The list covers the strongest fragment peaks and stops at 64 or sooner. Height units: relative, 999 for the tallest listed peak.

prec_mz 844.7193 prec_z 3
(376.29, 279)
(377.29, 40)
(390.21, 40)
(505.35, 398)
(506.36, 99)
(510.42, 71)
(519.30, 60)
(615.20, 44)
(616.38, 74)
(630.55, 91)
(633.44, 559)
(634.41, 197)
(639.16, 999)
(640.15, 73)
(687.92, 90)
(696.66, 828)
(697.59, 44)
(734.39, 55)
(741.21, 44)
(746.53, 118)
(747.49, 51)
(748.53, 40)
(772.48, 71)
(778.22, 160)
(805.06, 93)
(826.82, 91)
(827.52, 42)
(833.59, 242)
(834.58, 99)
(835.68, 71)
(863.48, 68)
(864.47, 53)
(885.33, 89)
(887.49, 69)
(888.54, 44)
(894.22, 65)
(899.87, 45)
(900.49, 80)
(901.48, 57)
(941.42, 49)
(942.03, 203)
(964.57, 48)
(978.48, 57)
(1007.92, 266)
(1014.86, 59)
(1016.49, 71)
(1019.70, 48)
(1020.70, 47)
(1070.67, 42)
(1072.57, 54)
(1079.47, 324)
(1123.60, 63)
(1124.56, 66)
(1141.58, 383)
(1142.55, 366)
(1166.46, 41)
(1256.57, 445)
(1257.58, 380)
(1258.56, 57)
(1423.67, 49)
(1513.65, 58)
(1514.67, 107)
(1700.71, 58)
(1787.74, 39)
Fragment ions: 376.29 = y1, 505.35 = y2, 633.44 = y3, 746.53 = y4, 833.59 = y5, 1019.70 = y6, 510.42 = y6(2+), 639.16 = y8(2+), 696.66 = y9(2+), 778.22 = y10(2+), 899.87 = y12(2+), 1007.92 = y14(2+), 390.21 = b3, 519.30 = b4, 734.39 = b6, 863.48 = b7, 978.48 = b8, 1141.58 = b9, 1256.57 = b10, 1513.65 = b12, 616.38 = y3-NH3, 1123.60 = b9-H2O, 1124.56 = b9-NH3, 941.42 = b15-H2O(2+), 826.82 = y11-H2O(2+) or y11-NH3(2+), 885.33 = b14-H2O(2+) or b14-NH3(2+), 377.29 = y1 iso1, 506.36 = y2 iso1, 634.41 = y3 iso1, 747.49 = y4 iso1, 834.58 = y5 iso1, 1257.58 = b10 iso1
Sequences that fit:
1. EFLESQEDYDPC[Carbamidomethyl]WSLQEK[TMT6plex], probability 0.99
Molecular formula: C109[13C]4H163N24[15N]O39S
Calculated monoisotopic mass: 2531.1365 Da
Error: -0.2 ppm
Share of listed intensity explained: 71%
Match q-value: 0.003
Source protein: ADP-ribosylation factor GTPase-activating protein 1 (ARFGAP1, Q8N6T3)
Residues the ladder does not order: E1-L3, S5-Q6, P11-C12

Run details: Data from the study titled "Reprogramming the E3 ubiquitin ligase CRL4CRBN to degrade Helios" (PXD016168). The sample comes from Homo sapiens. Conditions of this sample: run type: fraction series; strain: Jurkat; material: cells; health: T-cell acute lymphoblastic leukemia cell line; time: 4 hours; tmt channels: vehicle (DMSO) x3, ALV1 1 µM, ALV2 1 µM; fraction: 16. Proteins were subjected to digestion with trypsin. The instrument was Orbitrap Fusion Lumos, and the fragmentation method was CID. MS2 resolution: low (0.5 m/z tolerance).